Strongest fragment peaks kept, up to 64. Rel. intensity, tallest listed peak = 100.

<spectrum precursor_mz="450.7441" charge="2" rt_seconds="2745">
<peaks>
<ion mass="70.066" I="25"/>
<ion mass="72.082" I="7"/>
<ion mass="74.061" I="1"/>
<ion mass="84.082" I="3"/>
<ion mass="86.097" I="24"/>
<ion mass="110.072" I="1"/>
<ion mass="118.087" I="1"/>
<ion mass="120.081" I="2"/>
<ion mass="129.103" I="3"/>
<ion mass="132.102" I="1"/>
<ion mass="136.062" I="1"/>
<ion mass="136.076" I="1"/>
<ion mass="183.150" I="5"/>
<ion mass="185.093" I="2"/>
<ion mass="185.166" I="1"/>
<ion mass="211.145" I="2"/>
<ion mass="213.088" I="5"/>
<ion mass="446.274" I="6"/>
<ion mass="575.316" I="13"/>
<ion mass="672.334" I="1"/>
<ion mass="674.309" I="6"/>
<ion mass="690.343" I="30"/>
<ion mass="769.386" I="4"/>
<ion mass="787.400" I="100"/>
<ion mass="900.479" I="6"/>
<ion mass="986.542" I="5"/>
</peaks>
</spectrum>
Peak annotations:
132.102,y1 +L
446.274,y4 +ARS
575.316,y5 +E
690.343,y6 +D
787.400,y7 +P
211.145,b2 +LP
769.386,b7
672.334,y6-H2O
183.150,a2
900.479,prec
185.093,internal PD-CO
213.088,internal PD
70.066,P immonium
86.097,L/I immonium
Candidate: LPDEARSL
Assignment confidence: 0.99
Chemical formula: C38H65N11O14
Calculated monoisotopic mass: 899.4712 Da
Precursor error: +2.7 ppm
Explained intensity: 88%
Bond coverage: 5 of 7
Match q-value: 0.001
Observed mass: 899.474 Da
Stretches of unproven order: A5-S7

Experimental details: Sample origin: Homo sapiens. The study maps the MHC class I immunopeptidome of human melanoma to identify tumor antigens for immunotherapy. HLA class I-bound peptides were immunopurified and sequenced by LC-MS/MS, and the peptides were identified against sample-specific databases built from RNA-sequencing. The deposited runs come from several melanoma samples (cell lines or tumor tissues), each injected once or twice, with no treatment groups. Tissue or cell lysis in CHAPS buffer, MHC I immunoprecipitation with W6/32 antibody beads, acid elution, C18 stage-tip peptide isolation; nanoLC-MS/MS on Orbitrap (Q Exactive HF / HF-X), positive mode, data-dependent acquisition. Sample conditions: extract: MHC class I immunoprecipitated peptides. No protease was added before measurement.